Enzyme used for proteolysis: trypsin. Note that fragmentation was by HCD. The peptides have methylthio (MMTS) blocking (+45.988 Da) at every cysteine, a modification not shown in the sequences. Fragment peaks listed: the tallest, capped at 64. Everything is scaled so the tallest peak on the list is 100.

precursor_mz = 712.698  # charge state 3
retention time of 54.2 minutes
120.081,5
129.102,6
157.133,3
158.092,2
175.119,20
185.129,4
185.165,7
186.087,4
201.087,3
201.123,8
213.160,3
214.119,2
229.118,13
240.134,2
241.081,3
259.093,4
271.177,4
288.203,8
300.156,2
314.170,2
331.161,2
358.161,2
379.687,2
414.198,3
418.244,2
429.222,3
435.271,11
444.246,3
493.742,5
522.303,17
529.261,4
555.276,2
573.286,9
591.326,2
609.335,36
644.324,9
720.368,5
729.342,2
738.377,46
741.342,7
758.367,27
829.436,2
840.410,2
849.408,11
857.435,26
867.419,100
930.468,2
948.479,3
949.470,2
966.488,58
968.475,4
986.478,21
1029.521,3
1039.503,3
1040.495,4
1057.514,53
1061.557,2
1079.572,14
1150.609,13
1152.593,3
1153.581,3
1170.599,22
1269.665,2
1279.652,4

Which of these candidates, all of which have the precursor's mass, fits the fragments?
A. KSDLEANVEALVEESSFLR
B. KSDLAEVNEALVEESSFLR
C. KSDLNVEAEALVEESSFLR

KSDLEANVEALVEESSFLR, candidate A.

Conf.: very strong, 99%
Peak annotations: 175.12 = y1 | 288.20 = y2 | 435.27 = y3 | 522.30 = y4 | 609.34 = y5 | 738.38 = y6 | 867.42 = y7 | 966.49 = y8 | 1079.57 = y9 | 1150.61 = y10 | 1279.65 = y11 | 331.16 = b3 | 444.25 = b4 | 573.29 = b5 | 644.32 = b6 | 758.37 = b7 | 379.69 = b7++ | 857.44 = b8 | 429.22 = b8++ | 986.48 = b9 | 493.74 = b9++ | 1057.51 = b10 | 529.26 = b10++ | 1170.60 = b11 | 1269.67 = b12 | 158.09 = y1-NH3 | 271.18 = y2-NH3 | 418.24 = y3-NH3 | 591.33 = y5-H2O | 720.37 = y6-H2O | 849.41 = y7-H2O | 948.48 = y8-H2O | 949.47 = y8-NH3 | 1061.56 = y9-H2O | 555.28 = b5-H2O | 741.34 = b7-NH3 | 840.41 = b8-NH3 | 968.48 = b9-H2O | 1039.50 = b10-H2O | 1040.50 = b10-NH3 | 1152.59 = b11-H2O | 1153.58 = b11-NH3 | 829.44 = a8 | 1029.52 = a10 | 157.13 = int(AL-CO) | 185.13 = int(AL) | 185.17 = int(LV-CO) | 186.09 = int(AN) | 201.09 = int(EA) | 201.12 = int(DL-CO) | 213.16 = int(LV) | 214.12 = int(NV) | 229.12 = int(DL) | 241.08 = int(EE-H2O) | 259.09 = int(EE) | 300.16 = int(VEA) | 314.17 = int(LEA) | 358.16 = int(DLE) | 414.20 = int(EANV) | 120.08 = F immonium